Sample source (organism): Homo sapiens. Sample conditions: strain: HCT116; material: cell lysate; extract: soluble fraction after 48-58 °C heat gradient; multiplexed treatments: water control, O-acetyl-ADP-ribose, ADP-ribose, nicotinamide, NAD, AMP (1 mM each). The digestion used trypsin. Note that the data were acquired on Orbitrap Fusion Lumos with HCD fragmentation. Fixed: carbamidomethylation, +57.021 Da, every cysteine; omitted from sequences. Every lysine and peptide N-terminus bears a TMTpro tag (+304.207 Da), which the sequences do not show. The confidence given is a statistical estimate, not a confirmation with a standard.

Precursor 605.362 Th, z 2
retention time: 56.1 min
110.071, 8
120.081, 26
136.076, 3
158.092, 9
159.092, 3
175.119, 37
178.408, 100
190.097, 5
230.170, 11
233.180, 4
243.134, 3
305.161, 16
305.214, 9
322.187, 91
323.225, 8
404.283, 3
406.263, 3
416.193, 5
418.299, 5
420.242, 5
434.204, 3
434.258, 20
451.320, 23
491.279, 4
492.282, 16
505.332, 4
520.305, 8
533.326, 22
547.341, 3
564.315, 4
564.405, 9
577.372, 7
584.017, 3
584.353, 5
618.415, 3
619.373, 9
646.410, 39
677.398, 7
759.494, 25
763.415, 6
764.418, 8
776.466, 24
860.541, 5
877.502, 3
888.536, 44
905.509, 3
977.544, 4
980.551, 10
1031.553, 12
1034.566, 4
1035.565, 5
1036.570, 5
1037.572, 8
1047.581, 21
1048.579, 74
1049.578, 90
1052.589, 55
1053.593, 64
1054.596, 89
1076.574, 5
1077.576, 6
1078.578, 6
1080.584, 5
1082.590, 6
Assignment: EVLLEFR - 99%
Modifications: only the fixed ones
Calculated mass: 1208.7090 Da
Explained intensity: 34%
Backbone bonds with an ion: 6 of 6
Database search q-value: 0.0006
Source protein: M-phase phosphoprotein 8 (MPHOSPH8, Q99549)
Position in protein: 101-107
Organism: Homo sapiens
Peak annotations:
* 120.081 = F immonium
* 158.092 = y1-NH3
* 175.119 = y1
* 305.161 = y2-NH3
* 305.214 = intact tag
* 322.187 = y2
* 406.263 = a1
* 434.204 = y3-NH3
* 434.258 = b1
* 505.332 = a2
* 533.326 = b2
* 564.315 = y4
* 618.415 = a3
* 646.410 = b3
* 677.398 = y5
* 759.494 = b4
* 776.466 = y6
* 860.541 = a5
* 888.536 = b5